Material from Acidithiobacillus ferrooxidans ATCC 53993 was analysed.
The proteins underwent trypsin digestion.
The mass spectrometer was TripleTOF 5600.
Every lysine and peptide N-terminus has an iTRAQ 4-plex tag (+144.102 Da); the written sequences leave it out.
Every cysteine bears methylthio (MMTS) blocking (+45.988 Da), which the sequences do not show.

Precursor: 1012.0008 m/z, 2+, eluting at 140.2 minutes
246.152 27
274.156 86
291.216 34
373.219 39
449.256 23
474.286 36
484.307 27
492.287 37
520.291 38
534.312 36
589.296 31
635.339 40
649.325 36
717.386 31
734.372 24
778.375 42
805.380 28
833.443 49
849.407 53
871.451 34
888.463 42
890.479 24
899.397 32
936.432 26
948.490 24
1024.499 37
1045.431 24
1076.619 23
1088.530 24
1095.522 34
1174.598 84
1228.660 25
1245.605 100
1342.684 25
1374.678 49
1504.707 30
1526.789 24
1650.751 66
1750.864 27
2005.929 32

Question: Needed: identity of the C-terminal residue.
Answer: Residue: arginine (R).

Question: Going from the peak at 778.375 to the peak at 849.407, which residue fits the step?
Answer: They sit 71.032 apart, and that matches alanine (A) (residue mass 71.037).

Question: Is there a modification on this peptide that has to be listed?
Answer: No, none to report.

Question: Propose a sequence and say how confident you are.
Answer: EVFEEASAQLGEDLWR (99%)

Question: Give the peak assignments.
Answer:
y11 1245.605
b1 274.156
y10 1174.598
y14 1650.751
b6 849.407
y12 1374.678
y7 888.463
b5 778.375
b2 373.219
b3 520.291
a3 492.287
y3 474.286
b4 649.325
b7 936.432